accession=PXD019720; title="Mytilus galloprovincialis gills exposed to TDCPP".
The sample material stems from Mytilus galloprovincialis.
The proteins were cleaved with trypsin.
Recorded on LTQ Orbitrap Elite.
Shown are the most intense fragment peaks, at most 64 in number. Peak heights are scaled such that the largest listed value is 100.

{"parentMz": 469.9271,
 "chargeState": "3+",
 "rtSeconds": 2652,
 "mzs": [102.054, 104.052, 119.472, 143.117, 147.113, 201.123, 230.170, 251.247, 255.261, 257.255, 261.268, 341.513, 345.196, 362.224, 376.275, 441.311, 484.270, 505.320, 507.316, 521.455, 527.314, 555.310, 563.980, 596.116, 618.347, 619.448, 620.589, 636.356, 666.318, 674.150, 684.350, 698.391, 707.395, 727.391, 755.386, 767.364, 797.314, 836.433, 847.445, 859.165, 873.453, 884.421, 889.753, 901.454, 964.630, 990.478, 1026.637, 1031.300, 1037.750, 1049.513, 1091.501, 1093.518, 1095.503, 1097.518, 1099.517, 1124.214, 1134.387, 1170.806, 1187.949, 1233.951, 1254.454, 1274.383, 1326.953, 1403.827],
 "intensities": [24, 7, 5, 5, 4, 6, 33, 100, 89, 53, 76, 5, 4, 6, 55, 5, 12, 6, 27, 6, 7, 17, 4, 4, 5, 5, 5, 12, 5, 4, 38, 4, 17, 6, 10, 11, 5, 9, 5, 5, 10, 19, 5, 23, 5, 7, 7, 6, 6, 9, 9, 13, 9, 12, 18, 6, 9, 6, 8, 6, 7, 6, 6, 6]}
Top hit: (+229.16)-DRAEAEMK(+229.16) (99%)
Formula: C53[13C]8H104N14[15N]2O19S; Error: +0.1 ppm; Explained intensity: 35%; Backbone bonds with an ion: 6 of 7; Organism: Mytilus galloprovincialis; Order not shown by the fragments: R2-A3
Peaks accounted for:
102.054 → immonium E
104.052 → immonium M
230.170 → cleaved tag
345.196 → b1
376.275 → y1
484.270 → b2-NH3
507.316 → y2
555.310 → b3-NH3
618.347 → y3-H2O
636.356 → y3
684.350 → b4-NH3
707.395 → y4
755.386 → b5-NH3
836.433 → y5
873.453 → a6
884.421 → b6-NH3
901.454 → b6